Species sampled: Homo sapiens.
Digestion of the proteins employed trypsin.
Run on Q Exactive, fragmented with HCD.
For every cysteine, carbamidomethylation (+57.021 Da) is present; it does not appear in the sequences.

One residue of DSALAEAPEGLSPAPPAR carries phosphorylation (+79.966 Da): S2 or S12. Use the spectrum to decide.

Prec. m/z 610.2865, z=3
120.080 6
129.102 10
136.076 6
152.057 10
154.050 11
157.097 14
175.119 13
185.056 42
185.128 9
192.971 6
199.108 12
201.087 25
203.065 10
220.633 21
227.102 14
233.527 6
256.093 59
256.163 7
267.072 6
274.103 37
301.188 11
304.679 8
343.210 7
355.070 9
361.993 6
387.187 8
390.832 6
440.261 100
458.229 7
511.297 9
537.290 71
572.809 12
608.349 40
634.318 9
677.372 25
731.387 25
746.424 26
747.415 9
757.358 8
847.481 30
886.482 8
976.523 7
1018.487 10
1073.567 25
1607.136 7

There is a fit between b2 at 203.065, b3 at 274.103 and b4 at 387.187 and S12, and none between b2 at 203.065, b3 at 274.103 and b4 at 387.187 and S2. The site is S12, and the peptide is written DSALAEAPEGLS(+79.97)PAPPAR.

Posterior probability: 99%
Ions assigned: y1 (175.119), b2-18 (185.056), int(AL) (185.128), int(PE-28) (199.108), int(AE) (201.087), b2 (203.065), y4^2 (220.633), int(PE) (227.102), b3-18 (256.093), int(ALA) (256.163), b3 (274.103), y6^2 (304.679), y3 (343.210), b4 (387.187), y4 (440.261), b5 (458.229), y5 (511.297), y11-98^2 (537.290), y12-98^2 (572.809), y6 (608.349), y7-98 (677.372), y9-98 (847.481), y10-98 (976.523), y11-98 (1073.567)